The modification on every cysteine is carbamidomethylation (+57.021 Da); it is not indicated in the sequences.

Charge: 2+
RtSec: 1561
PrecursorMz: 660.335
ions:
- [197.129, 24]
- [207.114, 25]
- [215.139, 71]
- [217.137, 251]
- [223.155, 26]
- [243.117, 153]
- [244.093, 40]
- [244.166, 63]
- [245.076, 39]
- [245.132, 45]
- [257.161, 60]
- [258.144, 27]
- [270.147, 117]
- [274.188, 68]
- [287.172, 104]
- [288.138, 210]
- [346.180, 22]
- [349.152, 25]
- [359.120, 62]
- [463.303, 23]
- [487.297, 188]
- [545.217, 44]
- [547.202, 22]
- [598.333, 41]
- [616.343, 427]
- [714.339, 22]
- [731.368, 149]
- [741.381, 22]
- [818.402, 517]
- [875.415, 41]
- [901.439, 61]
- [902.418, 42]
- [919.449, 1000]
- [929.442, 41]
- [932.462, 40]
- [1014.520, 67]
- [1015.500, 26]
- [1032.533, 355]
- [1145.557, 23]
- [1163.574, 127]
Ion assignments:
  197.129 internal LT-H2O
  215.139 internal LT
  217.137 internal ML-CO
  244.093 internal EN
  245.076 internal DE
  245.132 internal ML
  257.161 y2-NH3
  274.188 y2
  288.138 b3
  346.180 internal MLT
  359.120 internal DEN
  487.297 y4
  598.333 y5-H2O
  616.343 y5
  714.339 y6-NH3
  731.368 y6
  818.402 y7
  901.439 y8-H2O
  902.418 y8-NH3
  919.449 y8
  1014.520 y9-H2O
  1015.500 y9-NH3
  1032.533 y9
  1145.557 b11
  1163.574 y10
Suggested sequence: GVMLTSDENVVR
Confidence: 0.99
Chemical formula: C54H94N16O20S
Calculated monoisotopic mass: 1318.6551 Da
Bonds covered: 9 of 11
Measured neutral mass: 1318.655 Da
Peptide ends: one end was not made by the enzyme
Order not fixed by the main ion series: G1-V2, N9-V10

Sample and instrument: Sample details: organism: Escherichia coli prey with Bdellovibrio bacteriovorus predator; strain: B. bacteriovorus HD100 Δbd0875 on E. coli S17-1; material: empty bdelloplasts enriched by Percoll gradient; genotype: predator deletion of bd0875 (MIDAS adhesin). Digestion protease: trypsin. For these measurements the instrument was Q Exactive and fragmentation was done by HCD.